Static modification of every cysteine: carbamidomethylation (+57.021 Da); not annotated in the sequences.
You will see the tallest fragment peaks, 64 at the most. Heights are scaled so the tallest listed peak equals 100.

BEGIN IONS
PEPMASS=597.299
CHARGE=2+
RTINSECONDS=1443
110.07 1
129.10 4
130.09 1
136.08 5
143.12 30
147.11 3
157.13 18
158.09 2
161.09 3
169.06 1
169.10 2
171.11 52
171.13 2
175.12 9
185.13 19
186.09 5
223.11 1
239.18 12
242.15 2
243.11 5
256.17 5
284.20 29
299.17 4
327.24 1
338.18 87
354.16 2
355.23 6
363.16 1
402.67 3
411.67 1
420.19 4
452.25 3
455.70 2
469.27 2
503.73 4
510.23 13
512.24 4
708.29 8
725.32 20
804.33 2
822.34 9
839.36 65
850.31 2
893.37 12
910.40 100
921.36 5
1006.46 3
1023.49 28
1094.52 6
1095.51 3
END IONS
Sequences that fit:
- VAIANQSGDYR, almost certain, 99%
Modified residues: none
Calculated monoisotopic mass: 1192.5836 Da
Matched intensity: 92%
Cleavages seen: 8 of 10
Taxon: Toxoplasma gondii
Precursor neutral mass: 1192.583 Da
Order not shown by the fragments: Q6-S7, G8-D9
Identified fragments:
y1	175.12
y2	338.18
y4	510.23
y6	725.32
y6++	363.16
y7	839.36
y7++	420.19
y8	910.40
y8++	455.70
y9	1023.49
y9++	512.24
y10	1094.52
b2	171.11
b3	284.20
b4	355.23
b5	469.27
y1-NH3	158.09
y6-NH3	708.29
y6-H2O++	354.16
y7-NH3	822.34
y7-NH3++	411.67
y8-NH3	893.37
y9-NH3	1006.46
y9-NH3++	503.73
b5-NH3	452.25
a2	143.12
a4	327.24
internal-AI-CO	157.13
internal-AI	185.13
internal-AN	186.09
internal-NQ	243.11
internal-AIA	256.17
internal-IAN	299.17
Imm-Y	136.08

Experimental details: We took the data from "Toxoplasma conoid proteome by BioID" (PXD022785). Taxon: Toxoplasma gondii RH. Proteins were digested with trypsin. Spectra were acquired on Q Exactive.